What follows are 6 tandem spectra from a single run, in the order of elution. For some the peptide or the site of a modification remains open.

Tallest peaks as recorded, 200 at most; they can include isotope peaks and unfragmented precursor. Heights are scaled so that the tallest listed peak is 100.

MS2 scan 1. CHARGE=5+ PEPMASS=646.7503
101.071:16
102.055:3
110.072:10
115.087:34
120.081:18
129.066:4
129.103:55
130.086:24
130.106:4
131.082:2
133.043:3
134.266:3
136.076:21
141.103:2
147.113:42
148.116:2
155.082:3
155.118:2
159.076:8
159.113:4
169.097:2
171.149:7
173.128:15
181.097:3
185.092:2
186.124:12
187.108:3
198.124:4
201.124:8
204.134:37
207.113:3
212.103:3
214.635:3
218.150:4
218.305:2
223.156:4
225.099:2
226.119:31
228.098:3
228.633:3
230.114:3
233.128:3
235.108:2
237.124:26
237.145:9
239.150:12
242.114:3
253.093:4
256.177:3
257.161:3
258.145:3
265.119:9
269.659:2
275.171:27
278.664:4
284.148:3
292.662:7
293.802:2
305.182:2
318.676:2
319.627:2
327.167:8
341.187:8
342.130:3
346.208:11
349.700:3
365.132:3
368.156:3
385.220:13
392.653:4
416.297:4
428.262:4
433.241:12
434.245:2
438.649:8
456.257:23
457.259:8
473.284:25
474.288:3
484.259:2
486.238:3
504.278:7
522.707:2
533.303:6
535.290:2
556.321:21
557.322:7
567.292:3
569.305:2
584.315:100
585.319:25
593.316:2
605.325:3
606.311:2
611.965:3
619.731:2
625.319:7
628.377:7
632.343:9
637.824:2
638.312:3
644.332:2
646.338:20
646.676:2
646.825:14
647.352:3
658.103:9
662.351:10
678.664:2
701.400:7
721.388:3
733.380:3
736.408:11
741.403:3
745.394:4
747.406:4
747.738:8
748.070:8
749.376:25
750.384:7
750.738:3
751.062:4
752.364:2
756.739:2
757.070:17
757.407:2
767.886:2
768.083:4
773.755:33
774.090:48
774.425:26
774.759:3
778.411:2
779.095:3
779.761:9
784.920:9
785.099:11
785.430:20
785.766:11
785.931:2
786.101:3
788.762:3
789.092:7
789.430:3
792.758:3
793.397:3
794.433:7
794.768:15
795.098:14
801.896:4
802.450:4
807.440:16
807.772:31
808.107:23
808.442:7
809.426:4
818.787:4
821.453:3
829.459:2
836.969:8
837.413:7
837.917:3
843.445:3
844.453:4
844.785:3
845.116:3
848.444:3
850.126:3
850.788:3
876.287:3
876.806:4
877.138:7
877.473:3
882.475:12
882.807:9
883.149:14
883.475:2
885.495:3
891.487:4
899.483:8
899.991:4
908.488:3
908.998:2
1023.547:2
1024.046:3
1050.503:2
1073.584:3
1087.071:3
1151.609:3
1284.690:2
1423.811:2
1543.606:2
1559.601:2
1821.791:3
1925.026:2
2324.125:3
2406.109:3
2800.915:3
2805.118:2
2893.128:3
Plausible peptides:
- VREAQPQTPSQARAPARPASPALVSGTASAAGK with an M+1 precursor - 0.98
From protein: Specifically androgen-regulated gene protein (Sarg, Q8BI29)
Matched peaks: 101.07 [Q immonium] | 102.06 [E immonium] | 120.08 [b2-NH3²⁺] | 129.07 [int(AG)] | 129.10 [y1-H2O] | 130.09 [y1-NH3] | 130.11 [y1-H2O 13C] | 131.08 [int(AS-CO)] | 141.10 [int(AP-CO)] | 147.11 [y1] | 148.12 [y1 13C] | 159.08 [int(AS)] | 169.10 [int(AP)] | 185.09 [int(PS)] | 186.12 [y2-H2O] | 187.11 [y2-NH3] | 198.12 [int(QP-CO)] | 204.13 [y2] | 212.10 [int(QT-H2O)] | 226.12 [int(QP)] | 228.63 [b4²⁺] | 230.11 [int(QT)] | 239.15 [b2-NH3] | 256.18 [b2] | 257.16 [y3-H2O] | 258.15 [y3-NH3] | 275.17 [y3] | 284.15 [b5-NH3²⁺] | 292.66 [b5²⁺] | 327.17 [int(PQT)] | 341.19 [b6²⁺] | 346.21 [y4] | 385.22 [b3] | 428.26 [a4] | 433.24 [y5] | 434.25 [y5 13C] | 456.26 [b4] | 457.26 [b4 13C] | 504.28 [y6] | 556.32 [a5] | 557.32 [a5 13C] | 567.29 [b5-NH3] | 584.32 [b5] | 585.32 [b5 13C] | 605.33 [y7] | 644.33 [y8-H2O] | 662.35 [y8] | 741.40 [y24³⁺] | 749.38 [y9] | 750.38 [y9 13C] | 756.74 [b22³⁺] | 757.07 [b22³⁺ 13C] | 757.41 [b22³⁺ 13C2] | 773.76 [y25³⁺] | 774.09 [y25³⁺ 13C] | 774.43 [y25³⁺ 13C2] | 774.76 [y25³⁺ 13C3] | 794.43 [b23³⁺] | 794.77 [b23³⁺ 13C] | 795.10 [b23³⁺ 13C2] | 807.44 [y26³⁺] | 807.77 [y26³⁺ 13C] | 808.11 [y26³⁺ 13C2] | 808.44 [y26³⁺ 13C3] | 809.43 [b7] | 848.44 [y10] | 850.13 [y27³⁺] | 882.48 [y28³⁺] | 882.81 [y28³⁺ 13C] | 883.15 [y28³⁺ 13C2] | 1151.61 [y25-NH3²⁺] | 1925.03 [b18-NH3]

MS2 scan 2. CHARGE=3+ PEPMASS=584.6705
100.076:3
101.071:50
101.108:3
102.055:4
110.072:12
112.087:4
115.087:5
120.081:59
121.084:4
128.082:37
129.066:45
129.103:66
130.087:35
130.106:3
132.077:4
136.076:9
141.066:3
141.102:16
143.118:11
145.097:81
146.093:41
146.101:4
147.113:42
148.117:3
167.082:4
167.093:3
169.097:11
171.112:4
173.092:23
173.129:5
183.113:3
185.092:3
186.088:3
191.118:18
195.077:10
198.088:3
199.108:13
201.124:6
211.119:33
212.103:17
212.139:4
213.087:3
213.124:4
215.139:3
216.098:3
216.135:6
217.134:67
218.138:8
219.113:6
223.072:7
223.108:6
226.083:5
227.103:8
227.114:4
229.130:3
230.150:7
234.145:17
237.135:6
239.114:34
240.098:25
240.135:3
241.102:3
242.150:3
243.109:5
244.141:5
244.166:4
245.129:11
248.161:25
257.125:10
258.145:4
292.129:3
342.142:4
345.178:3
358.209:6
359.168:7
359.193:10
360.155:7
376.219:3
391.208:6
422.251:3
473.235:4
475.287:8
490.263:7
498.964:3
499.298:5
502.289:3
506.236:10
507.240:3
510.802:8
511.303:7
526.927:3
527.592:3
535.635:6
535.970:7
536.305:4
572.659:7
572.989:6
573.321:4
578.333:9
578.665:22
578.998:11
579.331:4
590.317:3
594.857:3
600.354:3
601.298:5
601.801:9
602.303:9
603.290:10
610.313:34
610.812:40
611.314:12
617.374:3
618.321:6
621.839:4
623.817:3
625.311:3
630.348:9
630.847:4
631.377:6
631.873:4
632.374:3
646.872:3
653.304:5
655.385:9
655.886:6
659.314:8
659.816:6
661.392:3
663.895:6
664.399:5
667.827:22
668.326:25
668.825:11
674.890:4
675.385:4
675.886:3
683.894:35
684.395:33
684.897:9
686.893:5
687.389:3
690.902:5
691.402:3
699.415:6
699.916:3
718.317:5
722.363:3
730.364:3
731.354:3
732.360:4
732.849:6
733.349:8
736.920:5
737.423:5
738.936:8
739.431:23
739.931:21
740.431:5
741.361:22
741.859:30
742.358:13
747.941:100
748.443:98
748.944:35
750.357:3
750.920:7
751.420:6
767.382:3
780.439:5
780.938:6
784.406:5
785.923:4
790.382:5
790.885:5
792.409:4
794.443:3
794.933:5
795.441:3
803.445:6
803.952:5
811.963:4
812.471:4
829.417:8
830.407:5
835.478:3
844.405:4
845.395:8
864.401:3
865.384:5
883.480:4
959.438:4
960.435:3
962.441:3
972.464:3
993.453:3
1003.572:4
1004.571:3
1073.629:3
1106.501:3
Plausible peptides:
- QQPAPRLTLRDLQSK with an M+1 precursor - 0.90
From protein: ADP-ribosylation factor-binding protein GGA1 (Gga1, Q8R0H9)
Matched peaks: 101.07 [a1] | 101.11 [K immonium] | 112.09 [R-NH3 immonium] | 129.10 [y1-H2O] | 130.09 [y1-NH3] | 130.11 [y1-H2O 13C] | 147.11 [y1] | 148.12 [y1 13C] | 173.09 [y3-NH3²⁺] | 216.14 [y2-H2O] | 229.13 [a2] | 234.15 [y2] | 239.11 [b2-H2O] | 240.10 [b2-NH3] | 241.10 [b2-NH3 13C] | 257.13 [b2] | 345.18 [y3-NH3] | 422.25 [int(PAPR)] | 475.29 [y4] | 498.96 [y13³⁺] | 499.30 [y13³⁺ 13C] | 578.33 [p-H2O³⁺] | 578.67 [p-NH3³⁺] | 579.00 [p-NH3³⁺ 13C] | 579.33 [p-NH3³⁺ 13C2] | 590.32 [y5] | 630.35 [b11-NH3²⁺] | 630.85 [b11-NH3²⁺ 13C] | 655.39 [y11-NH3²⁺] | 655.89 [y11-NH3²⁺ 13C] | 663.90 [y11²⁺] | 664.40 [y11²⁺ 13C] | 686.89 [b12-NH3²⁺] | 687.39 [b12-NH3²⁺ 13C] | 690.90 [y12-NH3²⁺] | 691.40 [y12-NH3²⁺ 13C] | 699.42 [y12²⁺] | 699.92 [y12²⁺ 13C] | 738.94 [y13-H2O²⁺] | 739.43 [y13-NH3²⁺] | 739.93 [y13-NH3²⁺ 13C] | 740.43 [y13-NH3²⁺ 13C2] | 747.94 [y13²⁺] | 748.44 [y13²⁺ 13C] | 748.94 [y13²⁺ 13C2] | 750.92 [b13-NH3²⁺] | 751.42 [b13-NH3²⁺ 13C] | 1073.63 [y9]

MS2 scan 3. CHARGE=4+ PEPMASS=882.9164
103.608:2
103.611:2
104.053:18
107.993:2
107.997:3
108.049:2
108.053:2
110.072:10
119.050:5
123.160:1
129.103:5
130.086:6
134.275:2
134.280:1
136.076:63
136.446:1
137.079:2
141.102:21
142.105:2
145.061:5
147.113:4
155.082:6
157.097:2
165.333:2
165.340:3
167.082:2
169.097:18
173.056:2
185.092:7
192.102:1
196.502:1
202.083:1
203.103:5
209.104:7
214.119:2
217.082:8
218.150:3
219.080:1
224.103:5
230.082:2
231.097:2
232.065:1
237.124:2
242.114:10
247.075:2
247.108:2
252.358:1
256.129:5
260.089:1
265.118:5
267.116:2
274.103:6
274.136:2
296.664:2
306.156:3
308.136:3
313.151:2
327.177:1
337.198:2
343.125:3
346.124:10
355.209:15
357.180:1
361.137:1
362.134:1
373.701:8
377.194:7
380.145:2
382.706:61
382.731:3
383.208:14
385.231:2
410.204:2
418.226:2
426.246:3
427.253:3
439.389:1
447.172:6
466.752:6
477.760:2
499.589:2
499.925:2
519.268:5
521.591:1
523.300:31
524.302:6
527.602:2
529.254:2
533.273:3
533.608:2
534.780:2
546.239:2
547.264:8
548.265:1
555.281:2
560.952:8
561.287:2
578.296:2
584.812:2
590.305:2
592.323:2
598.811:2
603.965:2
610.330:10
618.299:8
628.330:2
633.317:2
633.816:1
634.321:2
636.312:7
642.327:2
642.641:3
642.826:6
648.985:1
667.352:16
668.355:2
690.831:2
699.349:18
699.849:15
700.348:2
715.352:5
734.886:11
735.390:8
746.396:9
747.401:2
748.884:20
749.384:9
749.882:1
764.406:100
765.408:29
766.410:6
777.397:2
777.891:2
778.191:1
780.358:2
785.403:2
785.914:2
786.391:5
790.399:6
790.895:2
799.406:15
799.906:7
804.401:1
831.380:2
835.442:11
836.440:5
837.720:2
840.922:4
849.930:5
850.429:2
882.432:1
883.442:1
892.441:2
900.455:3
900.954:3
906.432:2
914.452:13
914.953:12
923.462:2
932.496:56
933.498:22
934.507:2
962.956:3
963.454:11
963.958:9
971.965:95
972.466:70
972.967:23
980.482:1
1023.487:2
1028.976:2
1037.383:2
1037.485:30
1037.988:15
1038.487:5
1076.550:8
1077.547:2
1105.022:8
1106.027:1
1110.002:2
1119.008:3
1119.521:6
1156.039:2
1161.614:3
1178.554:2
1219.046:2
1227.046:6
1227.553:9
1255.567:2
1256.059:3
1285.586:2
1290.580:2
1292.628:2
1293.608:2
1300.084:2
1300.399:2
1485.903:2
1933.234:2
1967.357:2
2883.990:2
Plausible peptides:
- RNRPETSLNQSNVTTEDMYTN(deam)GSPAPGSPAHAK - 0.90
From protein: 55 kDa erythrocyte membrane protein (Mpp1, P70290)
Matched peaks: 104.05 [M immonium] | 110.07 [H immonium] | 129.10 [y1-H2O] | 130.09 [y1-NH3] | 136.08 [Y immonium] | 137.08 [Y immonium 13C] | 141.10 [int(PA-CO)] | 142.11 [int(PA-CO) 13C] | 145.06 [int(GS)] | 147.11 [y1] | 155.08 [int(PG)] | 157.10 [int(SP-CO)] | 167.08 [int(SP-H2O)] | 169.10 [int(PA)] | 173.06 [int(N(deam)G)] | 185.09 [int(SP)] | 202.08 [int(SN)] | 203.10 [int(TT)] | 209.10 [int(AH)] | 214.12 [int(NV)] | 217.08 [int(TN(deam))] | 218.15 [y2] | 219.08 [int(DM-CO)] | 224.10 [int(GSP-H2O)] | 231.10 [int(ET)] | 237.12 [int(YT-CO)] | 242.11 [int(GSP)] | 247.08 [int(DM)] | 247.11 [int(YT-H2O)] | 256.13 [int(SPA)] | 260.09 [int(N(deam)GS)] | 265.12 [int(YT)] | 274.10 [int(TN(deam)G)] | 296.66 [y6-H2O²⁺] | 306.16 [int(PAH)] | 313.15 [int(GSPA)] | 327.18 [b5²⁺] | 337.20 [y3-H2O] | 346.12 [int(TED)] | 355.21 [y3] | 361.14 [int(TN(deam)GS)] | 362.13 [int(YTN(deam)-H2O)] | 373.70 [y8-H2O²⁺] | 377.19 [int(PAHA)] | 380.15 [int(YTN(deam))] | 382.71 [y8²⁺] | 383.21 [y8²⁺ 13C] | 410.20 [int(PAPGS)] | 418.23 [y9²⁺] | 426.25 [y4] | 427.25 [b3] | 447.17 [int(TTED)] | 466.75 [y10²⁺] | 477.76 [b8²⁺] | 499.59 [b13³⁺] | 499.93 [b13³⁺ 13C] | 523.30 [y5] | 524.30 [y5 13C] | 533.27 [b14³⁺] | 533.61 [b14³⁺ 13C] | 534.78 [b9²⁺] | 547.26 [int(PGSPAH)] | 548.27 [int(PGSPAH) 13C] | 592.32 [y6-H2O] | 598.81 [b10²⁺] | 610.33 [y6] | 633.32 [b11-H2O²⁺] | 633.82 [b11-H2O²⁺ 13C] | 634.32 [b11-H2O²⁺ 13C2] | 642.33 [b11²⁺] | 667.35 [y7] | 668.36 [y7 13C] | 690.83 [b12-NH3²⁺] | 699.35 [b12²⁺] | 699.85 [b12²⁺ 13C] | 700.35 [b12²⁺ 13C2] | 746.40 [y8-H2O] | 747.40 [y8-H2O 13C] | 748.88 [b13²⁺] | 749.38 [b13²⁺ 13C] | 749.88 [b13²⁺ 13C2] | 764.41 [y8] | 765.41 [y8 13C] | 766.41 [y8 13C2] | 790.40 [b14-H2O²⁺] | 790.90 [b14-H2O²⁺ 13C] | 799.41 [b14²⁺] | 799.91 [b14²⁺ 13C] | 835.44 [y9] | 836.44 [y9 13C] | 840.92 [b15-H2O²⁺] | 849.93 [b15²⁺] | 850.43 [b15²⁺ 13C] | 914.45 [b16²⁺] | 914.95 [b16²⁺ 13C] | 932.50 [y10] | 933.50 [y10 13C] | 934.51 [y10 13C2] | 962.96 [b17-H2O²⁺] | 963.45 [b17-NH3²⁺] | 963.96 [b17-NH3²⁺ 13C] | 971.97 [b17²⁺] | 972.47 [b17²⁺ 13C] | 972.97 [b17²⁺ 13C2] | 1028.98 [b18-NH3²⁺] | 1037.49 [b18²⁺] | 1037.99 [b18²⁺ 13C] | 1038.49 [b18²⁺ 13C2] | 1076.55 [y12] | 1077.55 [y12 13C] | 1110.00 [b19-H2O²⁺] | 1119.01 [b19²⁺] | 1227.05 [b21²⁺] | 1227.55 [b21²⁺ 13C] | 1255.57 [b22²⁺] | 1256.06 [b22²⁺ 13C] | 1290.58 [b23-NH3²⁺] | 1292.63 [y14]

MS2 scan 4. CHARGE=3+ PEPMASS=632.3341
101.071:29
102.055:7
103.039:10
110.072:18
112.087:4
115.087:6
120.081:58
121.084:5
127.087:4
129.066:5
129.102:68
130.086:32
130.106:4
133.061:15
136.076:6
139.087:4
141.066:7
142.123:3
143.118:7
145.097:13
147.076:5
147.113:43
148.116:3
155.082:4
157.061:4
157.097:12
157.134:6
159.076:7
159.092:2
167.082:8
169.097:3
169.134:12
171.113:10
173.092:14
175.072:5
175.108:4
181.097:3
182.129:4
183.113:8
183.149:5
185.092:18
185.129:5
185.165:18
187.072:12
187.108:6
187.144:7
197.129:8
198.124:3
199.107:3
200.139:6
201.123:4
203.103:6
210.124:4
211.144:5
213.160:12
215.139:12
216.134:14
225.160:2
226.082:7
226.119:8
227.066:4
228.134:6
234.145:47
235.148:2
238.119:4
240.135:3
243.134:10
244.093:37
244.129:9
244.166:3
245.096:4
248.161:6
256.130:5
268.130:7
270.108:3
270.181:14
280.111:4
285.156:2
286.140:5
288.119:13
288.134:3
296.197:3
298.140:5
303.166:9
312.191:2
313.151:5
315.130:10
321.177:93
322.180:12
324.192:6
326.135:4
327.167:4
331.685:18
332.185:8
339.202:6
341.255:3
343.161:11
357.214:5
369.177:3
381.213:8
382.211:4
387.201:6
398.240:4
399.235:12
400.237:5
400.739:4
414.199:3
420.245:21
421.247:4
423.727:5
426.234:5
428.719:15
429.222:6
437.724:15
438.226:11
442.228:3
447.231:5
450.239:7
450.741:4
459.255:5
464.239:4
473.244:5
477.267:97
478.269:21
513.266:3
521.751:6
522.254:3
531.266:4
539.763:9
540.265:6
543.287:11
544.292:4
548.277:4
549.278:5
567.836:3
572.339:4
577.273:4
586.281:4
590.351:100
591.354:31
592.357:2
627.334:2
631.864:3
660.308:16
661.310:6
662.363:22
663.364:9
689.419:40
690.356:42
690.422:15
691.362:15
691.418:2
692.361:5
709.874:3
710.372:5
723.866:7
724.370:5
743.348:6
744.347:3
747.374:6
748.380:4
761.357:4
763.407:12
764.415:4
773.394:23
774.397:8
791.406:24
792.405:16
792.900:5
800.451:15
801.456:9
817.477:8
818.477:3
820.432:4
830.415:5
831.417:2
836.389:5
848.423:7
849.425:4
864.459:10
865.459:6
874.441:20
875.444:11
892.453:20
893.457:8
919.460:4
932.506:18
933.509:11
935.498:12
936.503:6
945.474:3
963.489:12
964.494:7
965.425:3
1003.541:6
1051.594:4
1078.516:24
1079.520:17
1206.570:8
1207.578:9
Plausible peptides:
- IERSGFTTAN(deam)QVLGVSSK - 0.99
From protein: Microsomal triglyceride transfer protein large subunit (Mttp, O08601)
Matched peaks: 101.07 [Q immonium] | 102.06 [E immonium] | 112.09 [R-NH3 immonium] | 120.08 [F immonium] | 121.08 [F immonium 13C] | 129.10 [y1-H2O] | 130.09 [y1-NH3] | 130.11 [y1-H2O 13C] | 143.12 [int(LG-CO)] | 145.10 [int(TA-CO)] | 147.08 [int(SS-CO)] | 147.11 [y1] | 148.12 [y1 13C] | 155.08 [int(TA-H2O)] | 157.06 [int(SS-H2O)] | 157.10 [int(GV)] | 159.08 [int(AN(deam)-CO)] | 169.10 [int(VS-H2O)] | 171.11 [int(LG)] | 173.09 [int(TA)] | 175.07 [int(SS)] | 175.11 [int(TT-CO)] | 185.09 [int(TT-H2O)] | 185.17 [int(VL-CO)] | 187.07 [int(AN(deam))] | 187.11 [int(VS)] | 200.14 [int(QV-CO)] | 203.10 [int(TT)] | 213.16 [int(VL)] | 215.14 [a2] | 216.13 [y2-H2O] | 226.12 [int(GVS-H2O)] | 228.13 [int(QV)] | 234.15 [y2] | 235.15 [y2 13C] | 243.13 [b2] | 244.09 [int(N(deam)Q)] | 244.13 [int(GVS)] | 245.10 [int(N(deam)Q) 13C] | 270.11 [int(TAN(deam)-H2O)] | 270.18 [int(VLG)] | 288.12 [int(TAN(deam))] | 303.17 [y3-H2O] | 315.13 [int(AN(deam)Q)] | 321.18 [y3] | 322.18 [y3 13C] | 343.16 [int(N(deam)QV)] | 357.21 [int(LGVS)] | 382.21 [b3-NH3] | 387.20 [b7-H2O²⁺] | 398.24 [int(QVLG)] | 399.24 [b3] | 400.24 [b3 13C] | 414.20 [int(AN(deam)QV)] | 420.25 [y4] | 421.25 [y4 13C] | 437.72 [b8-H2O²⁺] | 438.23 [b8-H2O²⁺ 13C] | 459.26 [y5-H2O] | 473.24 [b9-H2O²⁺] | 477.27 [y5] | 478.27 [y5 13C] | 539.76 [b10²⁺] | 540.27 [b10²⁺ 13C] | 543.29 [b5] | 544.29 [b5 13C] | 572.34 [y6-H2O] | 590.35 [y6] | 591.35 [y6 13C] | 592.36 [y6 13C2] | 662.36 [a6] | 663.36 [a6 13C] | 689.42 [y7] | 690.36 [b6] | 690.42 [y7 13C] | 691.36 [b6 13C] | 692.36 [b6 13C2] | 709.87 [b13²⁺] | 710.37 [b13²⁺ 13C] | 763.41 [a7] | 764.42 [a7 13C] | 773.39 [b7-H2O] | 774.40 [b7-H2O 13C] | 791.41 [b7] | 792.41 [b7 13C] | 800.45 [y8-NH3] | 801.46 [y8-NH3 13C] | 817.48 [y8] | 818.48 [y8 13C] | 864.46 [a8] | 865.46 [a8 13C] | 874.44 [b8-H2O] | 875.44 [b8-H2O 13C] | 892.45 [b8] | 893.46 [b8 13C] | 932.51 [y9] | 933.51 [y9 13C] | 935.50 [a9] | 936.50 [a9 13C] | 945.47 [b9-H2O] | 963.49 [b9] | 964.49 [b9 13C] | 1003.54 [y10] | 1078.52 [b10] | 1079.52 [b10 13C] | 1206.57 [b11] | 1207.58 [b11 13C]

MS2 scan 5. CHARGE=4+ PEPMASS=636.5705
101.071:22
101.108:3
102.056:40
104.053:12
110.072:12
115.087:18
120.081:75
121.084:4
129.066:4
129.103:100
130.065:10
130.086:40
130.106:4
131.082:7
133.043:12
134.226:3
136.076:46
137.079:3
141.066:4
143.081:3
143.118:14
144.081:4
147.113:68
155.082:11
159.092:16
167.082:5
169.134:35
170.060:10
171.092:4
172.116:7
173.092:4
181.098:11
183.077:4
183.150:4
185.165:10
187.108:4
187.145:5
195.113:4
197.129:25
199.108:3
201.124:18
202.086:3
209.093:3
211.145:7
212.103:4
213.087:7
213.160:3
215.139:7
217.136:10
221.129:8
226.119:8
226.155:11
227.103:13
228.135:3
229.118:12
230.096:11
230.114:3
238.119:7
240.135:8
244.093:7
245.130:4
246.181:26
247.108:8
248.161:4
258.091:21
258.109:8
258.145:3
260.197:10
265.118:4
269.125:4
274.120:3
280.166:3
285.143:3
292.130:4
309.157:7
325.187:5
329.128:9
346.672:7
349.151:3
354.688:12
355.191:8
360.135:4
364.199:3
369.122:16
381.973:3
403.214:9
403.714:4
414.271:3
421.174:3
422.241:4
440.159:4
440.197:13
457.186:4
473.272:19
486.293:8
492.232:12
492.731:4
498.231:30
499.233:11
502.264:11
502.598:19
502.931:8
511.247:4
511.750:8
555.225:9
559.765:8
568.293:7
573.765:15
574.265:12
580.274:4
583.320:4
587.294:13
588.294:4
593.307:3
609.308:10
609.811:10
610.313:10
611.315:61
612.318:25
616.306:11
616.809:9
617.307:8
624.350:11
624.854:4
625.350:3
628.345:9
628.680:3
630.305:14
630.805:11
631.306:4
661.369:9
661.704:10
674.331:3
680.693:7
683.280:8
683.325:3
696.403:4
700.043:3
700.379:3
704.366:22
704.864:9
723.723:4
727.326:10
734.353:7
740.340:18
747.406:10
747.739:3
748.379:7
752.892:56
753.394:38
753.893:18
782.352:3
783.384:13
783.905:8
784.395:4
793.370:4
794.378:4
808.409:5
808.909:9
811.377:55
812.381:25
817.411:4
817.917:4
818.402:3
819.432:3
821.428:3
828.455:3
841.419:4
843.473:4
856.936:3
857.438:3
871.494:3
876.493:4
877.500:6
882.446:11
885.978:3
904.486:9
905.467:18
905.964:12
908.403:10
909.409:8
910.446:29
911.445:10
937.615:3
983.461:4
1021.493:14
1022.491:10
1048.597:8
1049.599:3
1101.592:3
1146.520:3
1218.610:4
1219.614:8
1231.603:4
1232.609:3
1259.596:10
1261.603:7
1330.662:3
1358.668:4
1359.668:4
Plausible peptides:
- KPGPGMN(deam)GAVEPC(cam)AQPRLC(cam)YLVK - 0.95
From protein: Na(+)/H(+) exchange regulatory cofactor NHE-RF3 (Pdzk1, Q9JIL4)
Matched peaks: 101.07 [Q immonium] | 101.11 [a1] | 102.06 [E immonium] | 104.05 [M immonium] | 129.10 [y1-H2O] | 130.09 [y1-NH3] | 130.11 [y1-H2O 13C] | 133.04 [C(cam) immonium] | 136.08 [Y immonium] | 137.08 [Y immonium 13C] | 147.11 [y1] | 212.10 [int(GPG)] | 226.16 [b2] | 228.14 [int(GAV)] | 244.09 [int(N(deam)GA)] | 246.18 [y2] | 309.16 [int(PGPG)] | 329.13 [int(PC(cam)A)] | 360.14 [int(C(cam)AQ)] | 440.20 [int(PGPGM)] | 457.19 [int(PC(cam)AQ)] | 502.26 [y12³⁺] | 502.60 [y12³⁺ 13C] | 502.93 [y12³⁺ 13C2] | 511.25 [b11-H2O²⁺] | 555.23 [int(PGPGMN(deam))] | 559.77 [b12-H2O²⁺] | 568.29 [b6] | 624.35 [y10²⁺] | 624.85 [y10²⁺ 13C] | 625.35 [y10²⁺ 13C2] | 683.33 [b7] | 704.37 [y11²⁺] | 704.86 [y11²⁺ 13C] | 740.34 [b8] | 752.89 [y12²⁺] | 753.39 [y12²⁺ 13C] | 753.89 [y12²⁺ 13C2] | 783.38 [a9] | 793.37 [b9-H2O] | 794.38 [b9-H2O 13C] | 808.41 [y13-H2O²⁺] | 808.91 [y13-H2O²⁺ 13C] | 811.38 [b9] | 812.38 [b9 13C] | 817.41 [y13²⁺] | 817.92 [y13²⁺ 13C] | 882.45 [a10] | 910.45 [b10] | 911.45 [b10 13C] | 1048.60 [y8] | 1049.60 [y8 13C]

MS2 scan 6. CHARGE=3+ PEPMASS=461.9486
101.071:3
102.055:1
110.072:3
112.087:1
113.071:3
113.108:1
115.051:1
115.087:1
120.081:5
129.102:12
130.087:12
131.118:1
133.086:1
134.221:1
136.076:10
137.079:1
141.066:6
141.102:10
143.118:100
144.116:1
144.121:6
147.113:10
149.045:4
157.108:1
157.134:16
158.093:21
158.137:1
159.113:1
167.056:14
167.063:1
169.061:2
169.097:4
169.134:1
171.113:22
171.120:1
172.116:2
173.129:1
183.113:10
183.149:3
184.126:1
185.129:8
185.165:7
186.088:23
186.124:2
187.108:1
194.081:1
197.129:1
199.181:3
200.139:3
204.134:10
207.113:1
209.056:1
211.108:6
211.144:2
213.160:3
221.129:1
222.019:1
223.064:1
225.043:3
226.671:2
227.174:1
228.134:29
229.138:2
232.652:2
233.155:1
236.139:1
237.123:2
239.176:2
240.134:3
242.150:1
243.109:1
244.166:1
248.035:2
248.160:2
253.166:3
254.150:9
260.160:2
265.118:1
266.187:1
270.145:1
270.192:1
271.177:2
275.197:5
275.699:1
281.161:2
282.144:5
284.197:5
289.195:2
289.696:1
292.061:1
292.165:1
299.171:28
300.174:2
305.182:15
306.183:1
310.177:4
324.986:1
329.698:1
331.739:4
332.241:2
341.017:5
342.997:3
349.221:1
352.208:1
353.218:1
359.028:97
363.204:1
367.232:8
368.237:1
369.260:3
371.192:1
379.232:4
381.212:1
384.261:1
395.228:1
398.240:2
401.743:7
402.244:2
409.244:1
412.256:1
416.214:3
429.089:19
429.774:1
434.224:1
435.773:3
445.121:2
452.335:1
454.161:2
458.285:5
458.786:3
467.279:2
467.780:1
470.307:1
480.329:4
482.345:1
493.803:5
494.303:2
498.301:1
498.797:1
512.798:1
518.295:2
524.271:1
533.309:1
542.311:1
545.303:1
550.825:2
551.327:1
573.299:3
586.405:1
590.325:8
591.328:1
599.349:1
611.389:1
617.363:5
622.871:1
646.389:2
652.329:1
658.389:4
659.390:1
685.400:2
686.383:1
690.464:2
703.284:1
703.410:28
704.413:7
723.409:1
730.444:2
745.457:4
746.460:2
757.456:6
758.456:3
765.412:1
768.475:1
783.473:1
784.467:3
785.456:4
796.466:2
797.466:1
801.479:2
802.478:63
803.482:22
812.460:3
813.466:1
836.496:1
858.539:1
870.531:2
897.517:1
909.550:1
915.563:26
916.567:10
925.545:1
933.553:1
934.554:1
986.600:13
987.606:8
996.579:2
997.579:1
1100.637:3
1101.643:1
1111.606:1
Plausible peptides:
- GLLNAIVIRE(cam)TK - 0.60
- GLLNAIVIRETK(cam) - 0.10
These differ only in where the modification sits.
Matched peaks (best match): 112.09 [R-NH3 immonium] | 129.10 [y1-H2O] | 130.09 [y1-NH3] | 143.12 [a2] | 144.12 [a2 13C] | 147.11 [y1] | 171.11 [b2] | 172.12 [b2 13C] | 248.16 [y2] | 266.19 [b3-H2O] | 284.20 [b3] | 299.17 [int(LNA)] | 300.17 [int(LNA) 13C] | 352.21 [y5²⁺] | 369.26 [int(VIR)] | 381.21 [b4-NH3] | 398.24 [b4] | 401.74 [y6²⁺] | 402.24 [y6²⁺ 13C] | 412.26 [int(LLNA)] | 416.21 [y3-H2O] | 434.22 [y3] | 458.29 [y7²⁺] | 458.79 [y7²⁺ 13C] | 482.35 [int(IVIR)] | 493.80 [y8²⁺] | 494.30 [y8²⁺ 13C] | 542.31 [y9-NH3²⁺] | 550.83 [y9²⁺] | 551.33 [y9²⁺ 13C] | 573.30 [y4-NH3] | 590.33 [y4] | 591.33 [y4 13C] | 685.40 [y5-H2O] | 686.38 [y5-NH3] | 703.41 [y5] | 704.41 [y5 13C] | 784.47 [y6-H2O] | 785.46 [y6-NH3] | 802.48 [y6] | 803.48 [y6 13C] | 915.56 [y7] | 916.57 [y7 13C] | 986.60 [y8] | 987.61 [y8 13C] | 1100.64 [y9] | 1101.64 [y9 13C]

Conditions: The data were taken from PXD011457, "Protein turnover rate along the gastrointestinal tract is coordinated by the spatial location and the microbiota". Biological source: Mus musculus. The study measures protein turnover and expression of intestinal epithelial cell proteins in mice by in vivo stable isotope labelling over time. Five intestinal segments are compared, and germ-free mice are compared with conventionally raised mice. Peptides were produced with trypsin as the protease. MS/MS fragmentation: HCD.